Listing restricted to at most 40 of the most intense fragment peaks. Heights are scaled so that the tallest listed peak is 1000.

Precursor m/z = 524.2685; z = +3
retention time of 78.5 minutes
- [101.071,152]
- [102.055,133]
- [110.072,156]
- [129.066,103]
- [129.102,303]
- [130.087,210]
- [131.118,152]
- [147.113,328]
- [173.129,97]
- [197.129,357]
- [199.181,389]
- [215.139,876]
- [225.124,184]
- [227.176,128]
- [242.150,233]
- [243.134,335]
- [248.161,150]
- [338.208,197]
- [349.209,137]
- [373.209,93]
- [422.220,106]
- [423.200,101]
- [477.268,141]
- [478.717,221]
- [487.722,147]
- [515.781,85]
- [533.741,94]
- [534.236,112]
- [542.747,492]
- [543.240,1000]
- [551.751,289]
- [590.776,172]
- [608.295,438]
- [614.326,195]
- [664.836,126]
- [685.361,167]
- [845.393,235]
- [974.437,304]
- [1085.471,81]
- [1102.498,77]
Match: ELLLQEC(+57.02)AHQTTK (99%)
Elemental formula: C66H111N19O23S; Calculated mass: 1569.7821 Da; Error: +1.0 ppm; Explained intensity: 85%; Bond coverage: 11 of 12; Protein's organism: Homo sapiens; Neutral mass: 1569.784 Da
Assigned peaks: 101.071 = imm Q, 102.055 = a1+, 110.072 = imm H, 129.102 = y1-H2O+, 130.087 = y1-NH3+, 147.113 = y1+, 199.181 = LL-CO internal, 215.139 = a2+, 225.124 = b2-H2O+, 227.176 = LL internal, 242.150 = LQ internal, 243.134 = b2+, 248.161 = y2+, 338.208 = b3-H2O+, 349.209 = y3+, 423.200 = y7++, 477.268 = y4+, 478.717 = y8-H2O++, 487.722 = y8++, 542.747 = y9-H2O++, 543.240 = y9-NH3++, 551.751 = y9++, 608.295 = y10++, 614.326 = y5+, 664.836 = y11++, 685.361 = y6+, 845.393 = y7+, 974.437 = y8+, 1085.471 = y9-NH3+, 1102.498 = y9+

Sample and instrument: Species sampled: Homo sapiens. Sample details: method: Q Exactive, LC-MS/MS. Precursors were fragmented using HCD.